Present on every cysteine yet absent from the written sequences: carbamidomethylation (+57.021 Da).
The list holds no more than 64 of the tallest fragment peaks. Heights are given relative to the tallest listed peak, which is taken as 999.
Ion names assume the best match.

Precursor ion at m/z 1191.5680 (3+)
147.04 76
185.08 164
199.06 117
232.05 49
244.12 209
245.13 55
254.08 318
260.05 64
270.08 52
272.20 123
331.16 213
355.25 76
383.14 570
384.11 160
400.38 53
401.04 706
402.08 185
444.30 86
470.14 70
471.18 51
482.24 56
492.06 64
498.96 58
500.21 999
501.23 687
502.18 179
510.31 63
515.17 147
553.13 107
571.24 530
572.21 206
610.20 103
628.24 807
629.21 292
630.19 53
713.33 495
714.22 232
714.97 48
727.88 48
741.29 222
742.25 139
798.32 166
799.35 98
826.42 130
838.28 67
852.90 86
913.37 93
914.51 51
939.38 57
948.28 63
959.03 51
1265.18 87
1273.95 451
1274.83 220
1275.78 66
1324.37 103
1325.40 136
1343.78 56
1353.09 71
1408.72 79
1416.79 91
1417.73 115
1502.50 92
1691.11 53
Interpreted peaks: 147.04 is y1 +K | 244.12 is y2 +P | 331.16 is y3 +S | 444.30 is y4 +L | 501.23 is y5 +G | 713.33 is y7 +PD | 826.42 is y8 +L | 913.37 is y9 +S | 1273.95 is y25++ | 1324.37 is y26++ +T | 1353.09 is y27++ +G | 1416.79 is y29++ +GA | 185.08 is b2 +(ac)-AA | 272.20 is b3 +S | 401.04 is b4 +E | 500.21 is b5 +V | 571.24 is b6 +A | 628.24 is b7 +G | 741.29 is b8 +L | 798.32 is b9 +G | 1343.78 is y27-H2O++ | 254.08 is b3-H2O | 383.14 is b4-H2O | 482.24 is b5-H2O | 553.13 is b6-H2O | 610.20 is b7-H2O | 384.11 is b4-H2O isotope | 402.08 is b4 isotope | 502.18 is y5 isotope | 572.21 is b6 isotope | 629.21 is b7 isotope | 714.22 is y7 isotope | 742.25 is b8 isotope | 799.35 is b9 isotope | 914.51 is y9 isotope
Interpretation: (ac)-AASEVAGLGAGTPSPSESSALCASKSDESLPDGLSPK
Probability: 99%
Formula: C148H242N40O60S
Calculated monoisotopic mass: 3571.6836 Da
Bonds covered: 19 of 36
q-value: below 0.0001
Order not shown by the fragments: A1-A2, P13-E28, P31-D32

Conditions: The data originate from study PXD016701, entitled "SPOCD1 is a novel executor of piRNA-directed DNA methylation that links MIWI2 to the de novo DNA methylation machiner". Derived from Mus musculus. The study asks how the piRNA-guided protein MIWI2 directs de novo DNA methylation of young transposable elements in male foetal germ cells. Anti-HA affinity purifications from foetal testes of mice carrying HA-tagged SPOCD1 were compared with the same purification from wild-type testes to find SPOCD1-associated proteins, with lysates treated with benzonase. Sample details: material: foetal testis; time: embryonic day 16.5; genotype: Spocd1 HA-tagged (Spocd1HA/+); treatment: benzonase; extract: anti-HA immunoprecipitation. Protease: trypsin. Acquired on Orbitrap Fusion Lumos with HCD. Fragment masses are of low resolution, good to about 0.5 m/z.